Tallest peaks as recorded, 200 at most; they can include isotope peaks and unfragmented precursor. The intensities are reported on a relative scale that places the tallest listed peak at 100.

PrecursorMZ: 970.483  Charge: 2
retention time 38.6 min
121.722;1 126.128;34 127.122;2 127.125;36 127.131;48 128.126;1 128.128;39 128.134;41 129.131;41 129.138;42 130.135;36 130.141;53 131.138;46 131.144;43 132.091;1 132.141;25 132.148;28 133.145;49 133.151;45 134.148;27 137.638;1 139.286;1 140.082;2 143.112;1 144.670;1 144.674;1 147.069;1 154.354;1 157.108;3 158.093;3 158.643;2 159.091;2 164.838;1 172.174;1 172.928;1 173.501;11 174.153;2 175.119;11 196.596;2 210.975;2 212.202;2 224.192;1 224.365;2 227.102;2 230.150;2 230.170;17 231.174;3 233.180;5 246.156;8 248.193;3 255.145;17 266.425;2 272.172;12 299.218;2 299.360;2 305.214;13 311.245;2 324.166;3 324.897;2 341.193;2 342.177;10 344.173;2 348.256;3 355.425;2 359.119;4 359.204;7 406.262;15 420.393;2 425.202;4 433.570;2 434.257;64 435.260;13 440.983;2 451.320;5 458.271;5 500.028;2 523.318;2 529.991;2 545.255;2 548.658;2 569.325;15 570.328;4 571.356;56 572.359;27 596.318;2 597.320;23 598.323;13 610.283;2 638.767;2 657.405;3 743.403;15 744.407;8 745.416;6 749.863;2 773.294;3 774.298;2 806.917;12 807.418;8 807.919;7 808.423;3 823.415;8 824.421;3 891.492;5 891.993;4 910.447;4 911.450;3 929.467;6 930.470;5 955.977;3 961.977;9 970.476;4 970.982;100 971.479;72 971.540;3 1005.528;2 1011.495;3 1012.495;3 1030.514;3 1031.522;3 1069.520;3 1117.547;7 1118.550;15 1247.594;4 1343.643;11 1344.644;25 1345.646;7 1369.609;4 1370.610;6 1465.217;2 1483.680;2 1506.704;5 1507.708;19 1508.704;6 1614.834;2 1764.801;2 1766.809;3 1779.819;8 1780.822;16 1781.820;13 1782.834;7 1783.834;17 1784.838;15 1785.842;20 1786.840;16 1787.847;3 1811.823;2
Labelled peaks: {"434.26": "b_1", "571.36": "y_5", "130.14": "tag reporter", "133.15": "tag reporter", "127.13": "tag reporter", "131.14": "tag reporter", "133.15": "tag reporter", "131.14": "tag reporter", "129.14": "tag reporter", "128.13": "tag reporter", "129.13": "tag reporter", "128.13": "tag reporter", "127.13": "tag reporter", "130.14": "tag reporter", "126.13": "tag reporter", "132.15": "tag reporter", "134.15": "tag reporter", "572.36": "y_5 13C", "132.14": "tag reporter", "597.32": "b_2", "255.15": "y_2-NH3", "743.40": "y_7", "406.26": "a_1", "569.33": "a_2", "435.26": "b_1 13C", "598.32": "b_2 13C", "305.21": "tag ion", "272.17": "y_2", "1343.64": "y_13", "175.12": "y_1", "342.18": "y_3-NH3", "961.98": "precursor-NH3++", "744.41": "y_7 13C", "823.42": "b_4", "1117.55": "y_11", "359.20": "y_3", "1370.61": "b_10 13C", "745.42": "y_7 13C2", "929.47": "y_9", "1506.70": "y_14", "930.47": "y_9 13C", "458.27": "y_4", "970.48": "precursor++", "1369.61": "b_10", "910.45": "b_5", "570.33": "a_2 13C", "359.12": "internal GEGD", "158.09": "y_1-NH3", "824.42": "b_4 13C", "1031.52": "y_10 13C", "1012.50": "b_6 13C", "157.11": "y_1-H2O", "1030.51": "y_10", "1011.50": "b_6", "911.45": "b_5 13C", "227.10": "internal PE", "127.12": "tag reporter", "341.19": "y_3-H2O", "128.13": "tag reporter"}
Possible sequences:
- [TMTpro]-EYPESTGEGDLVSPR - secure
Modified residues: a TMTpro tag on the N-terminus | Formula: C77[13C]7H131N19[15N]2O31 | Intensity explained: 66% | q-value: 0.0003 | Protein match: G protein-regulated inducer of neurite outgrowth 1 (Gprin1, A0A8I6AJM0) | Protein positions: 209-223 | Residues whose order the peaks leave open: P3-E4, G7-E8, G9-D10

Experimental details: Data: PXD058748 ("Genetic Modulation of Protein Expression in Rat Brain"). This sample is of Rattus norvegicus origin. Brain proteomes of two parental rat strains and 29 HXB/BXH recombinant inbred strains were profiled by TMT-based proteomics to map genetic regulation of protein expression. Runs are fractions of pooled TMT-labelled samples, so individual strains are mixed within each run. Sample conditions: material: whole brain. Digestion: trypsin. Instrument: Orbitrap Fusion; fragmentation: HCD.